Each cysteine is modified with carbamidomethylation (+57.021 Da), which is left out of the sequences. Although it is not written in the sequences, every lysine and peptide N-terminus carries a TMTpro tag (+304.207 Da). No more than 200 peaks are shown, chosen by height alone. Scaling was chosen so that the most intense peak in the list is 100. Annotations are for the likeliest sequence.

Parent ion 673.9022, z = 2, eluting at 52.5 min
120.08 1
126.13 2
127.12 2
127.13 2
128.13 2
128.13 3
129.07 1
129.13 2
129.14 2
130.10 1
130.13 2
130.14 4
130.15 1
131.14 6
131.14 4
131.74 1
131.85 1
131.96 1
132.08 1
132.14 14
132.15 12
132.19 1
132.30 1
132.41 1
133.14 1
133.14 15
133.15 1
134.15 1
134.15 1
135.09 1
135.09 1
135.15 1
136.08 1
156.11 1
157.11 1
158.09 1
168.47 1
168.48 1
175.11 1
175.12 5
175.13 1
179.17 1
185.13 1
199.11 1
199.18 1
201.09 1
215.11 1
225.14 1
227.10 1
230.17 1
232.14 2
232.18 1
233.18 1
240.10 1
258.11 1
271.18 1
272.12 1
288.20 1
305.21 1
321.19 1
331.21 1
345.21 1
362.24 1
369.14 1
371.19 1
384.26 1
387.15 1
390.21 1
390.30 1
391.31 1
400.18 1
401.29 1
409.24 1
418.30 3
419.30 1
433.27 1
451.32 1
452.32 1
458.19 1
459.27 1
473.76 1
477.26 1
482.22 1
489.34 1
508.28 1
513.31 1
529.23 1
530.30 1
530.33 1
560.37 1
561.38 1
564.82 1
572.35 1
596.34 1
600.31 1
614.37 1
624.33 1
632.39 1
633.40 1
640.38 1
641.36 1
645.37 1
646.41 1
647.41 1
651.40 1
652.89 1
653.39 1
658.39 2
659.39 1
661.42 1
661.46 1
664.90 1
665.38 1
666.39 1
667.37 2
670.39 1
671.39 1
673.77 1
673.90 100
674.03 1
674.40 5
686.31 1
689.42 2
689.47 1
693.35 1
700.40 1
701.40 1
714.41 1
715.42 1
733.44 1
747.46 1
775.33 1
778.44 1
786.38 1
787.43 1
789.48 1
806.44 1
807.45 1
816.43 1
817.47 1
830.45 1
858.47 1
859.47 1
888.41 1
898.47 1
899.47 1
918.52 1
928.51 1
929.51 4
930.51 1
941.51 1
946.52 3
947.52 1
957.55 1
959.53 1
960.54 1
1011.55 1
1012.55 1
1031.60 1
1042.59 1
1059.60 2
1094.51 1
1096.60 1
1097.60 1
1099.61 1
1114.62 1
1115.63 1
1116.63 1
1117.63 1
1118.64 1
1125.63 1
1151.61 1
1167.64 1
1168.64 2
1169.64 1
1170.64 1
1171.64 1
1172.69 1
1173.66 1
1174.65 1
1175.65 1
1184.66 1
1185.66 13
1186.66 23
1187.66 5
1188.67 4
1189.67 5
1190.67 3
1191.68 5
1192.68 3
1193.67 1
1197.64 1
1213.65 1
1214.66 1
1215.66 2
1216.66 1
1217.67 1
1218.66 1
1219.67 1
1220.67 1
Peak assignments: reporter 126.13, reporter 127.12, reporter 127.13, reporter 128.13, reporter 128.13, reporter 129.13, reporter 129.14, reporter 130.13, reporter 130.14, reporter 130.15, reporter 131.14, reporter 131.14, reporter 132.14, reporter 132.15, reporter 133.14, reporter 133.15, reporter 134.15, reporter 134.15, reporter 135.15, y1-H2O 157.11, y1-NH3 158.09, y1 175.12, y2-NH3 271.18, int(AAE) 272.12, y2 288.20, tag ion 305.21, y5-NH3^2 321.19, int(EQE-H2O) 369.14, int(QEL) 371.19, y3-NH3 384.26, int(EQE) 387.15, a1 390.30, a1 13C 391.31, int(AAEQ) 400.18, y3 401.29, b1 418.30, b1 13C 419.30, int(AEQE) 458.19, b2 489.34, y4-NH3 513.31, y4 530.33, b3 560.37, b3 13C 561.38, y5-H2O 640.38, y5-NH3 641.36, y5 658.39, y5 13C 659.39, a4 661.42, parent-H2O^2 664.90, parent-NH3^2 665.38, parent^2 673.90, parent^2 13C 674.40, b4 689.42, y6 787.43, a5 789.48, b5 817.47, y7 858.47, y7 13C 859.47, a6 918.52, b6-H2O 928.51, y8 929.51, y8 13C 930.51, b6 946.52, b6 13C 947.52, a7 1031.60, b7 1059.60, b8 1172.69
First choice: LAAEQELIR
Reliability: 0.99
PTMs: only the fixed ones
Calculated mass: 1345.7890 Da
Mass error: +0.6 ppm
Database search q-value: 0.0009
Species: Mus musculus
Observed mass: 1345.790 Da
Order not fixed by the main ion series: none

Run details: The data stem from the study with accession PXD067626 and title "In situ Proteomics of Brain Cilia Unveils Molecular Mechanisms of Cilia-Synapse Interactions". The origin of the sample is Mus musculus. Experimental condition: extract: streptavidin-enriched biotinylated proteins; fraction: fraction 4. Enzymatic digestion was performed using trypsin. Fragmentation technique: HCD.